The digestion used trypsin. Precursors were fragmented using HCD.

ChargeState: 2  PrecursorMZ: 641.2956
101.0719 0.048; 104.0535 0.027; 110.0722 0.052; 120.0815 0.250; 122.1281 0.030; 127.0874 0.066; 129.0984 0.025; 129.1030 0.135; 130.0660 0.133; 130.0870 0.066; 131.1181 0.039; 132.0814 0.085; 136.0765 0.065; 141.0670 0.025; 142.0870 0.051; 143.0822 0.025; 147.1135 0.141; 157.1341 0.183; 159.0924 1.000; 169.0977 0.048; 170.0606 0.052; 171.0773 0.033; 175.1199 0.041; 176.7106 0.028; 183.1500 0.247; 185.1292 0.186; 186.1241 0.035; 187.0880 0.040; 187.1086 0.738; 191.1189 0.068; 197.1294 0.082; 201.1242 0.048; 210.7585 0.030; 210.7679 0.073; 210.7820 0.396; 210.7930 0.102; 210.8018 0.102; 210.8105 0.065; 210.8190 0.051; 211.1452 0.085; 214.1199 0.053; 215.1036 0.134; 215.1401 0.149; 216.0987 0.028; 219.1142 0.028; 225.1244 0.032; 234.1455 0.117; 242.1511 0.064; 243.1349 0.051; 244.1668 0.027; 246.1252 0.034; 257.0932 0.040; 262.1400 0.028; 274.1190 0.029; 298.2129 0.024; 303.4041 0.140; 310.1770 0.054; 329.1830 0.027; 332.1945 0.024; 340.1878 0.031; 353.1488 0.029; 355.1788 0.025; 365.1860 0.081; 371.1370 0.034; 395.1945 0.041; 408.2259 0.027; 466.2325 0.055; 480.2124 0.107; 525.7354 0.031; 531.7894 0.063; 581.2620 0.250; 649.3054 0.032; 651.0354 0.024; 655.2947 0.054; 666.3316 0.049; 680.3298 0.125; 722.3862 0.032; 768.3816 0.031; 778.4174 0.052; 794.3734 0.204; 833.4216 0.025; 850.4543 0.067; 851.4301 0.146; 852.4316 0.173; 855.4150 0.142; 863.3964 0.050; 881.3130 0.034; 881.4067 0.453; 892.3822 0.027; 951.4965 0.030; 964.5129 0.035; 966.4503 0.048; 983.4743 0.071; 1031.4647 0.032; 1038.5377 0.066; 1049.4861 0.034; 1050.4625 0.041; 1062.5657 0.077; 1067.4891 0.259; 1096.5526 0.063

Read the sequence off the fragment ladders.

The neutral mass is 1280.577 Da for the 2+ precursor at m/z 641.2956.

y ladder, read from the C-terminal end, beginning with water plus a proton (19.018):
y1 147.1135: +128.0957 = K
y2 234.1455: +87.0320 = S
y3 365.1860: +131.0405 = M
y4 480.2124: +115.0264 = D
y5 581.2620: +101.0496 = T
y6 680.3298: +99.0678 = V
y7 794.3734: +114.0436 = N
y8 881.4067: +87.0333 = S
y9 1067.4891: +186.0824 = W
From the final y ion to the full peptide (MH+): 214.09 = possibly D + V

Sequence with mass gaps: <gap 214.09>WSNVTDMSK.

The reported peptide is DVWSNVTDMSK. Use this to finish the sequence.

Gap 214.09 -> DV (214.095)
The peptide's calculated mass is 1280.571 Da.

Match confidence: 99%
Fragment annotation: immonium M = 104.0535; y1-H2O = 129.1030; y1-NH3 = 130.0870; y1 = 147.1135; immonium W = 159.0924; int(NV-CO) = 186.1241; a2 = 187.1086; int(VT) = 201.1242; int(NV) = 214.1199; b2 = 215.1036; y2 = 234.1455; int(WS-CO) = 246.1252; int(WS) = 274.1190; y3 = 365.1860; y4 = 480.2124; y9-NH3++ = 525.7354; y5 = 581.2620; y6 = 680.3298; y7 = 794.3734; y8-H2O = 863.3964; y8 = 881.4067; y9-NH3 = 1050.4625; y9 = 1067.4891
Apparently also in the isolation window: ALLQSLSEEYK (2+, m/z 640.84): b2 = 185.1292; b3 = 298.2129; y2 = 310.1770; y5 = 655.2947; y6 = 768.3816; y7 = 855.4150; y8 = 983.4743; y9 = 1096.5526